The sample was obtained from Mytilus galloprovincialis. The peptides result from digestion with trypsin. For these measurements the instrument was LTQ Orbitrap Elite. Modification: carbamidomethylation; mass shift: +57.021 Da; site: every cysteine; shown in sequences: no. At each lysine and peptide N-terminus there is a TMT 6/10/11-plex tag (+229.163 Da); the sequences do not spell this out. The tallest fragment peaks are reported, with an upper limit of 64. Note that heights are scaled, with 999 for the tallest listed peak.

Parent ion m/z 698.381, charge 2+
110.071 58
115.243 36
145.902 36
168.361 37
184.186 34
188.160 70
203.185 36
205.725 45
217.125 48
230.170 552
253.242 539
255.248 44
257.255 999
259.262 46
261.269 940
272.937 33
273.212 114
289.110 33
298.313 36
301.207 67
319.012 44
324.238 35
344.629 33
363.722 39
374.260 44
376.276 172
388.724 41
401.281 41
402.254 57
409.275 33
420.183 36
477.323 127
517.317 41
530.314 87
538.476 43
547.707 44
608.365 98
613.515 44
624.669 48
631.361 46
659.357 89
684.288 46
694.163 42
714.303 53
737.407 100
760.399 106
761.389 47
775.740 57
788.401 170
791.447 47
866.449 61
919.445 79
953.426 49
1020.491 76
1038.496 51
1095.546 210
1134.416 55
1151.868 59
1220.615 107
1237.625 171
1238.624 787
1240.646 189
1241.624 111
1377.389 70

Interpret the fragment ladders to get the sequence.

The precursor sits at m/z 698.381 with charge 2+, so the neutral mass is 1394.747 Da.

y ladder, read from the C-terminal end, beginning with water plus a proton (19.018):
y1 376.276: +357.258 = K(+229.16)
y2 477.323: +101.047 = T
y3 608.365: +131.042 = M
y4 737.407: +129.042 = E
y5 866.449: +129.042 = E
y7 1095.546: +229.097 = a gap (could be Q + T, in either order)
What remains between the final y ion and the whole peptide (MH+)? 300.21 = A with the terminal +229.16

b series from the N-terminal end, starting value H+ (1.007):
b1 301.207: +300.200 = A with the terminal +229.16
b2 402.254: +101.047 = T
b3 530.314: +128.060 = Q
b4 659.357: +129.043 = E
b5 788.401: +129.044 = E
b6 919.445: +131.044 = M
b7 1020.491: +101.046 = T
The gap from the last b ion to the whole peptide (MH+, less water) is 357.25, which corresponds to K(+229.16)

The matched peptide is ATQEEMTK, calculated mass 1394.748 Da.

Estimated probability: 99%
Fragment ions:
- 230.170: cleaved tag
- 273.212: a1
- 301.207: b1
- 374.260: a2
- 376.276: y1
- 402.254: b2
- 477.323: y2
- 530.314: b3
- 608.365: y3
- 631.361: a4
- 659.357: b4
- 737.407: y4
- 788.401: b5
- 866.449: y5
- 919.445: b6
- 1020.491: b7
- 1095.546: y7